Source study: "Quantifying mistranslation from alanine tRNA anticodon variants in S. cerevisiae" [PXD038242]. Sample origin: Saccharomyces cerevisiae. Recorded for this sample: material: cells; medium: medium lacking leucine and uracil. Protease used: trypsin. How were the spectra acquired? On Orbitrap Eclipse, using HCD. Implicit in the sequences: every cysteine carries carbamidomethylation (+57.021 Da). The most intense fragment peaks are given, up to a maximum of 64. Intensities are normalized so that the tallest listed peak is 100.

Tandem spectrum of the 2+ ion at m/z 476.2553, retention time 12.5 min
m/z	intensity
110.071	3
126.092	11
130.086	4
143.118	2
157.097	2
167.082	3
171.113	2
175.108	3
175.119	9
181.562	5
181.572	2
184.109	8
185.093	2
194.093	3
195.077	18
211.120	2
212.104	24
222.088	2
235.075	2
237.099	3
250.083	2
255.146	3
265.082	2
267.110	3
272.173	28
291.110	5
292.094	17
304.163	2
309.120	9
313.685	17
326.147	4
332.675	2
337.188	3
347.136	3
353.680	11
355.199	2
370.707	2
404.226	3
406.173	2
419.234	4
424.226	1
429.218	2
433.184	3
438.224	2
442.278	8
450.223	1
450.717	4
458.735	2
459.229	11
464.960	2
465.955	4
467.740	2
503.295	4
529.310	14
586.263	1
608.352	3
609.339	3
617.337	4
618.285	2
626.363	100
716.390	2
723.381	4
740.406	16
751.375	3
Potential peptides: {"NPNPSK[+42.0106]PR": "99%"}
Modified residues: acetylation on K6 | Precursor mass error: +2.8 ppm | Explained intensity: 71% | Cleavages seen: 7 of 7 | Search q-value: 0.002 | Protein match: Branched-chain-amino-acid aminotransferase, mitochondrial (BAT1, P38891) | Residues: 33-40 | Organism: Saccharomyces cerevisiae | Observed mass: 950.496 Da
Fragment annotation: 175.12 y(1), 272.17 y(2), 442.28 y(3), 529.31 y(4), 626.36 y(5), 313.69 y(5)(2+), 740.41 y(6), 370.71 y(6)(2+), 419.23 y(7)(2+), 212.10 b(2), 326.15 b(3), 255.15 y(2)-17, 608.35 y(5)-18, 609.34 y(5)-17, 723.38 y(6)-17, 194.09 b(2)-18, 195.08 b(2)-17, 309.12 b(3)-17, 406.17 b(4)-17, 184.11 a(2), 467.74 prec-17(2+), 157.10 int PS-28, 167.08 int PS-18, 185.09 int PS, 337.19 int PSK[+42.0106]-18, 355.20 int PSK[+42.0106], 126.09 imm K(ac)-17, 143.12 imm K(ac)